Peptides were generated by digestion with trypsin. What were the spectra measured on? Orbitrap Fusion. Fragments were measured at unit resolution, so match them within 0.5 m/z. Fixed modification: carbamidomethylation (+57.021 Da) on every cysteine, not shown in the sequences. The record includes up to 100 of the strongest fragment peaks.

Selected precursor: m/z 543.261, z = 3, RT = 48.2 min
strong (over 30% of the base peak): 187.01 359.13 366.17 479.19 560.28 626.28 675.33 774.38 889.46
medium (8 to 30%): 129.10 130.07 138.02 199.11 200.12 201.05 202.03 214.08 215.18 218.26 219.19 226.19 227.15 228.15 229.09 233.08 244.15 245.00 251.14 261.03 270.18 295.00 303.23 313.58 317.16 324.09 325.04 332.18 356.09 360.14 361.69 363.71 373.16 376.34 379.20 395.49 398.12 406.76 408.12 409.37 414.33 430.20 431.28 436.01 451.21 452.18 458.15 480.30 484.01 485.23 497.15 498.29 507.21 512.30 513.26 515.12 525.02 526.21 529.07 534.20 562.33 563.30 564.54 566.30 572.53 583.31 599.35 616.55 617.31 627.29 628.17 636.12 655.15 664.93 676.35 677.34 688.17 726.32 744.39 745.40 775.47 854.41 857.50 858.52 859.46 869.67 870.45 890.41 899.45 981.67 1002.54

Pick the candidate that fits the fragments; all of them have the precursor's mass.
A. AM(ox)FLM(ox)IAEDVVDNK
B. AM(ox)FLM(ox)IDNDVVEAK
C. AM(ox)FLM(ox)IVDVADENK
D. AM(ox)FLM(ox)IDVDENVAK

Selected: D, AM(ox)FLM(ox)IDVDENVAK. Totals of matched b and y ions: 9 for A, 9 for B, 9 for C and 13 for D.

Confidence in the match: 99%
Fragment assignments: {"y1-H2O+": 129.10, "y1-NH3+": 130.07, "y2-H2O+": 200.12, "y3+": 317.16, "b3+": 366.17, "y4+": 431.28, "b4+": 479.19, "b4+ isotope": 480.30, "y5+": 560.28, "b10++": 599.35, "b5+": 626.28, "b5+ isotope": 627.29, "y6+": 675.33, "y6+ isotope": 676.35, "y7+": 774.38, "y7+ isotope": 775.47, "b7+": 854.41, "y8+": 889.46, "y8+ isotope": 890.41, "y9+": 1002.54}